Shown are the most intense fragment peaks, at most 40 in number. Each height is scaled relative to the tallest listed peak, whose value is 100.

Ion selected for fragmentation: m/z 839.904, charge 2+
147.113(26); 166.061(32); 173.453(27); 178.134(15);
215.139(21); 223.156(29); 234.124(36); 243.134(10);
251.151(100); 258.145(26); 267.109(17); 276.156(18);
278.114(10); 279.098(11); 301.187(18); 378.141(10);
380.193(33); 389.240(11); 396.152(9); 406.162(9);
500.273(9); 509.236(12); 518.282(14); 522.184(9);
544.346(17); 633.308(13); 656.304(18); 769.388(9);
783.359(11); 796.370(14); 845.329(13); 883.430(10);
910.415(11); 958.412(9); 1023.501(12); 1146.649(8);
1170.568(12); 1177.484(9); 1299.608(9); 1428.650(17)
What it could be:
1. LHEEFLNYDEIEK (confident)
Elemental formula: C76H111N17O26
Theoretical neutral mass: 1677.7886 Da
Source protein: Xaa-Pro aminopeptidase (pepP, D5REJ1)
Precursor neutral mass: 1677.793 Da
Order not fixed by the main ion series: none
Marked peaks:
m/z 251.15: b(2)
m/z 380.19: b(3)
m/z 223.16: a(2)
m/z 258.15: y(2)-H2O
m/z 147.11: y(1)
m/z 215.14: int(EI-CO)
m/z 656.30: b(5)
m/z 276.16: y(2)
m/z 267.11: int(HE)
m/z 1428.65: y(11)
m/z 796.37: y(6)
m/z 518.28: y(4)
m/z 633.31: y(5)
m/z 1170.57: y(9)
m/z 509.24: b(4)
m/z 1023.50: y(8)
m/z 910.42: y(7)
m/z 389.24: y(3)
m/z 783.36: y(12)++
m/z 279.10: int(YD)
m/z 243.13: int(EI)
m/z 278.11: int(NY)
m/z 378.14: int(HEE-H2O)
m/z 883.43: b(7)
m/z 396.15: int(HEE)
m/z 522.18: int(NYDE)
m/z 1299.61: y(10)
m/z 406.16: int(EEF)
m/z 769.39: b(6)
m/z 500.27: y(4)-H2O

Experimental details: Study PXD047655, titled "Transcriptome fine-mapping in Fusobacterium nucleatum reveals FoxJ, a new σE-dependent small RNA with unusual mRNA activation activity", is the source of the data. The sample derives from Fusobacterium nucleatum subsp. nucleatum ATCC 23726. The sample: strain: ATCC 23726; material: cells; genome: NZ_CP028109.1. Proteins were subjected to digestion with trypsin. Tandem mass spectra were obtained on Orbitrap Fusion by means of HCD fragmentation.